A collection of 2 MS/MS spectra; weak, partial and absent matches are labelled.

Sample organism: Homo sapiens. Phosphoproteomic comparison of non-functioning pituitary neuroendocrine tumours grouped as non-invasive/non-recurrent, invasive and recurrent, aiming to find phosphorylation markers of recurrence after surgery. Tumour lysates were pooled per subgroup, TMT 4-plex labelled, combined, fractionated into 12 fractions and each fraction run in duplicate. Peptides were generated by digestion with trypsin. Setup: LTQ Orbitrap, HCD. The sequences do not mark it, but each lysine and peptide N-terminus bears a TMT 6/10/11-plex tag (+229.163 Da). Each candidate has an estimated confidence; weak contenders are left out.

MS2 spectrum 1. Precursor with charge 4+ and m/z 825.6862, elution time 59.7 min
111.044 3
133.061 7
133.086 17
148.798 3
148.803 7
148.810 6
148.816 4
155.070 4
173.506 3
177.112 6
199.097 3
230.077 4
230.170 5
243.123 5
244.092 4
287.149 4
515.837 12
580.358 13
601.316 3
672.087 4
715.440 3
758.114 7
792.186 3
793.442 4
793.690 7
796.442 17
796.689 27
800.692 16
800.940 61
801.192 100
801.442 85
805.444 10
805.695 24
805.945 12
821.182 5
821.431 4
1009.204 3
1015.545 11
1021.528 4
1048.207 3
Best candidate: GNAEGS(ph)SDEEGKLVIDEPAKEK via the M+1 peak [0.35]; else GNAEGSS(ph)DEEGKLVIDEPAKEK via the M+1 peak [0.25]; else none of these [0.40]
Matched peaks, assuming the first:
tag ion 230.170
y5²⁺ 515.837
y6²⁺ 580.358
b4 601.316
y12³⁺ 672.087
y14³⁺ 758.114
precursor-H3PO4⁴⁺ 800.940
precursor-H3PO4⁴⁺ M+1 801.192
precursor-H3PO4⁴⁺ M+2 801.442
precursor-NH3⁴⁺ 821.182
precursor-NH3⁴⁺ M+1 821.431
b16-H3PO4²⁺ 1021.528

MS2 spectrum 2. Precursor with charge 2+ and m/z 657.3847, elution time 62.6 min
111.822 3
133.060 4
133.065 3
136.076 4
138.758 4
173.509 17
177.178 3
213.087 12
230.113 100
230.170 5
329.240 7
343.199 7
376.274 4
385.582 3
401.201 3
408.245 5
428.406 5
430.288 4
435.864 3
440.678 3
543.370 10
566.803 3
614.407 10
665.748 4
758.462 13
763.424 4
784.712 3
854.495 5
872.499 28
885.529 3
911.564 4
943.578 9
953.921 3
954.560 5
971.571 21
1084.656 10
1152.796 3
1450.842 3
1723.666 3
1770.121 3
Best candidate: GVTIASGGVLPN [0.85]; else none of these [0.15]
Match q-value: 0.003
Matched peaks:
y1 133.060
y2-NH3 213.087
y2 230.113
tag ion 230.170
y3 343.199
b6 758.462
b8-H2O 854.495
b8 872.499
a9 943.578
b9 971.571
b10 1084.656